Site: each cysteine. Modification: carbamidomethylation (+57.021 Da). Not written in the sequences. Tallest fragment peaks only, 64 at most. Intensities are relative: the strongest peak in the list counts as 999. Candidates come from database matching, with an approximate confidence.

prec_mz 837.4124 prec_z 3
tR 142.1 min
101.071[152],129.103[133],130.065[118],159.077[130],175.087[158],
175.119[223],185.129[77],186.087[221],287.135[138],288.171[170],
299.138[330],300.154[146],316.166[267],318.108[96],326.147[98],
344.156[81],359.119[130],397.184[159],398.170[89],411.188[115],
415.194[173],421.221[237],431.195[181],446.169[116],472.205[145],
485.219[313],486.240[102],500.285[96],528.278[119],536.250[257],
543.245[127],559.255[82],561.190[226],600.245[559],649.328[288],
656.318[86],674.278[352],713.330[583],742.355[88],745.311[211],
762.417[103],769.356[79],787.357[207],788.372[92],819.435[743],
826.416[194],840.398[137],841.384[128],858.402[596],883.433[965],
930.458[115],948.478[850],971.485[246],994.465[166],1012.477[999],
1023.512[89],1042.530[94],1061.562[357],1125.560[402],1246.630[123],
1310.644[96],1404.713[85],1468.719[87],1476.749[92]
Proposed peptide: LW[Oxidation]DQDIAIAGTGQIEGLLDYM[Oxidation]R (likely, 75%)
Measured neutral mass: 2509.215 Da
Matched peaks:
101.071[152] = immonium Q,129.103[133] = ?,130.065[118] = ?,159.077[130] = internal GT,175.087[158] = ?,
175.119[223] = y1,185.129[77] = internal IA,186.087[221] = internal GQ,287.135[138] = internal TGQ,288.171[170] = a2,
299.138[330] = ?,300.154[146] = internal DIA,316.166[267] = b2,318.108[96] = internal W[Oxidation]D,326.147[98] = ?,
344.156[81] = internal GTGQ,359.119[130] = internal DQD,397.184[159] = ?,398.170[89] = ?,411.188[115] = ?,
415.194[173] = ?,421.221[237] = y3-CH4SO,431.195[181] = b3,446.169[116] = internal W[Oxidation]DQ,472.205[145] = internal DQDI,
485.219[313] = y3,486.240[102] = ?,500.285[96] = ?,528.278[119] = ?,536.250[257] = y4-CH4SO,
543.245[127] = ?,559.255[82] = b4,561.190[226] = ?,600.245[559] = y4,649.328[288] = y5-CH4SO,
656.318[86] = ?,674.278[352] = b5,713.330[583] = y5,742.355[88] = ?,745.311[211] = ?,
762.417[103] = y6-CH4SO,769.356[79] = b6-H2O,787.357[207] = b6,788.372[92] = ?,819.435[743] = y7-CH4SO,
826.416[194] = y6,840.398[137] = b7-H2O,841.384[128] = ?,858.402[596] = b7,883.433[965] = y7,
930.458[115] = ?,948.478[850] = y8-CH4SO,971.485[246] = b8,994.465[166] = y8-H2O,1012.477[999] = y8,
1023.512[89] = ?,1042.530[94] = b9,1061.562[357] = y9-CH4SO,1125.560[402] = y9,1246.630[123] = ?,
1310.644[96] = y11,1404.713[85] = y13-CH4SO,1468.719[87] = y13,1476.749[92] = ?

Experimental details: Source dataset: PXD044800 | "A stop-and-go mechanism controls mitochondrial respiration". Organism of origin: Saccharomyces cerevisiae. Recorded for this sample: material: mitochondria. The digest was prepared with trypsin. Recorded on Orbitrap Exploris 480.